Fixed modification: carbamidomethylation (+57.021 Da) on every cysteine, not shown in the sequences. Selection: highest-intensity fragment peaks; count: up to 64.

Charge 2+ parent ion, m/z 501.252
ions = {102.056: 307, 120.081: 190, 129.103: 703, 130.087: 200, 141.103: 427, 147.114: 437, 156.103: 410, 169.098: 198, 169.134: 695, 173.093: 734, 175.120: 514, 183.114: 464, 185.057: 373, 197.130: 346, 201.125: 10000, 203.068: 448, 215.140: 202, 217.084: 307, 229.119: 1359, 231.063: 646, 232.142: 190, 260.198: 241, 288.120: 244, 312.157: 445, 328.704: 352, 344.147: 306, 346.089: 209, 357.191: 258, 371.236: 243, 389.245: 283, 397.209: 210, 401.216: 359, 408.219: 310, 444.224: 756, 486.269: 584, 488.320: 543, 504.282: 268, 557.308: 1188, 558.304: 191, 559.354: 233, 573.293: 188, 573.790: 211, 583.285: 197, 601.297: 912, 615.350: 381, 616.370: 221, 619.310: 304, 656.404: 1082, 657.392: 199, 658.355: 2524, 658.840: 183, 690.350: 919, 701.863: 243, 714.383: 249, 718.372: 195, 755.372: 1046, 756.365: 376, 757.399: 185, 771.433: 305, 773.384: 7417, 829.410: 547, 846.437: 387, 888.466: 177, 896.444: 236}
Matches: {"DIDTLRDPG": 0.99}
Modifications: none | Elemental formula: C41H68N12O17 | Monoisotopic mass: 1000.4825 Da | Share of listed intensity explained: 64% | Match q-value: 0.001 | Peptide ends: one end was not made by the enzyme
What each peak is:
| m/z | ion |
|---|---|
| 173.09 | y2 |
| 197.13 | TL-H2O internal |
| 201.13 | a2 |
| 215.14 | TL internal |
| 217.08 | DT internal |
| 229.12 | b2 |
| 288.12 | y3 |
| 344.15 | b3 |
| 371.24 | TLR internal |
| 444.22 | y4 |
| 486.27 | DTLR internal |
| 557.31 | y5 |
| 558.30 | y5 iso1 |
| 658.36 | y6 |
| 714.38 | b6 |
| 755.37 | y7-H2O |
| 756.37 | y7-H2O iso1 |
| 773.38 | y7 |
| 829.41 | b7 |

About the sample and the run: Conditions of this sample: run type: standard; material: synthetic tryptic peptide pool. MS instrument: Orbitrap Fusion ETD | fragmentation: HCD. The peptides are synthetic standards.